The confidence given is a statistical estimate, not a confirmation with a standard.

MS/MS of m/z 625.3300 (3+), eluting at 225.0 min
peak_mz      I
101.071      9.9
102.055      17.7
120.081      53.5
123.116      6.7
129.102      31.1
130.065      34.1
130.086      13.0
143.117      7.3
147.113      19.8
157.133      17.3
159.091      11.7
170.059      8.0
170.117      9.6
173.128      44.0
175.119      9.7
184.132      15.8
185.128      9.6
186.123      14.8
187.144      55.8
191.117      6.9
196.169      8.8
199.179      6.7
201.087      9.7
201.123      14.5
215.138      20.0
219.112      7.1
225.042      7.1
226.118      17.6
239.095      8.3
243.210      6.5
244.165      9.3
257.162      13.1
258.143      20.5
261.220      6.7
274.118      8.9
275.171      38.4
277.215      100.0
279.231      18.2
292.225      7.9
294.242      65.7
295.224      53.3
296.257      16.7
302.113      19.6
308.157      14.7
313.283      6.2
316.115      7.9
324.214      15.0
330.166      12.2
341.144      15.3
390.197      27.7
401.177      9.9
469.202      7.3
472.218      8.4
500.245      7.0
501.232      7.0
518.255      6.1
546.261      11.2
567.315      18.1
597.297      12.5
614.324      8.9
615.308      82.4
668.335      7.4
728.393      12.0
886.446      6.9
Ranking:
- TIDWVAFAEIIPQN[+0.9840]QK: near certain, 98%
PTMs: deamidation on N14 | Molecular formula: C87H132N20O26 | Error: +3.2 ppm | Intensity explained: 45% | Cleavages seen: 9 of 15 | Protein: ATP synthase peripheral stalk subunit d, mitochondrial (ATP5PD, O75947) | Protein positions: 10-25 | Organism: Homo sapiens | Measured neutral mass: 1872.968 Da
Identified fragments: 101.07 imm Q, 102.06 imm E, 120.08 imm F, 129.10 y(1)-H2O, 130.09 y(1)-NH3, 147.11 y(1), 159.09 imm W, 187.14 a(2), 215.14 b(2), 257.16 y(2)-H2O, 258.14 y(2)-NH3, 275.17 y(2), 308.16 y(5)^2, 330.17 b(3), 341.14 int(PQN[+0.9840]), 390.20 y(3), 469.20 int(PQN[+0.9840]Q), 472.22 int(DWVA), 500.25 y(4)-H2O, 501.23 y(4)-NH3, 518.26 y(4), 597.30 b(5)-H2O, 615.31 b(5), 668.34 b(6)-H2O, 728.39 y(6), 886.45 b(8)-H2O

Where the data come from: Biological source: Homo sapiens. Sample conditions: material: peripheral blood mononuclear cells; treatment: inflammatory stimulation; extract: cytoplasmic protein fraction; method: Q Exactive, shotgun LC-MS/MS. Proteins were proteolysed with trypsin. Peptides were fragmented with HCD.